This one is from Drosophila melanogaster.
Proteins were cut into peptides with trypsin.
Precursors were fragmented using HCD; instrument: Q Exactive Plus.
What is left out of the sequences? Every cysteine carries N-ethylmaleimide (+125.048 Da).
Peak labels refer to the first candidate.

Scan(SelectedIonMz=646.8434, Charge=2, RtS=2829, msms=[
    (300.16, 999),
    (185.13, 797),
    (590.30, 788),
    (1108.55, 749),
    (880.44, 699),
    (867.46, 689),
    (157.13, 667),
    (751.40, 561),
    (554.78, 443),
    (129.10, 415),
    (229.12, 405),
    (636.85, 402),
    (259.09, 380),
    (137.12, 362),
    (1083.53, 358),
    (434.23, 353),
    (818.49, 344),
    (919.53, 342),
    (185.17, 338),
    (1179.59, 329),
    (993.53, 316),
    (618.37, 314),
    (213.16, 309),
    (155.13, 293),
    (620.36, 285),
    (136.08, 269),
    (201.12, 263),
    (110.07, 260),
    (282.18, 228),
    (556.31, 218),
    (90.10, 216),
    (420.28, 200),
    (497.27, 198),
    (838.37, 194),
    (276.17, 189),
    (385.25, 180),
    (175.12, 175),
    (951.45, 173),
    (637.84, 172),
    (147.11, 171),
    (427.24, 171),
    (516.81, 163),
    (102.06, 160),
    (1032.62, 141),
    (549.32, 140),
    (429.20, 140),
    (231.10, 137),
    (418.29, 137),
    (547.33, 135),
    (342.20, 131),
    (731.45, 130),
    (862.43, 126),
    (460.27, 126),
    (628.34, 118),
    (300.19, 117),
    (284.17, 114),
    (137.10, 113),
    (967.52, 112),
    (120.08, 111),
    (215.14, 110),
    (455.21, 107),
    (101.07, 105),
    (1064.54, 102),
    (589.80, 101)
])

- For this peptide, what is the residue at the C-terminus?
  K, lysine.

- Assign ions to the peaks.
  155.13 = y1+ +K[Label:13C(6)15N(2)], 284.17 = y2+ +E, 420.28 = y3+ +K[Label:13C(6)15N(2)], 549.32 = y4+ +E, 620.36 = y5+ +A, 751.40 = y6+ +M, 880.44 = y7+ +E, 993.53 = y8+ +L, 497.27 = y8++, 1108.55 = y9+ +D, 554.78 = y9++, 1179.59 = y10+ +A, 590.30 = y10++, 185.13 = b2+ +IA, 300.16 = b3+ +D, 137.12 = y1-H2O+, 862.43 = y7-H2O+, 157.13 = a2+, 637.84 = p-H2O++, 201.12 = int(DL-CO), 229.12 = int(DL), 429.20 = int(ADLE), 102.06 = immonium E

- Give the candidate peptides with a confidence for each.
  {"IADLEMAEK[Label:13C(6)15N(2)]EK[Label:13C(6)15N(2)]": 0.99}

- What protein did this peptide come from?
  T-complex protein 1 subunit beta (CCT2, Q9W392), residues 264 to 274.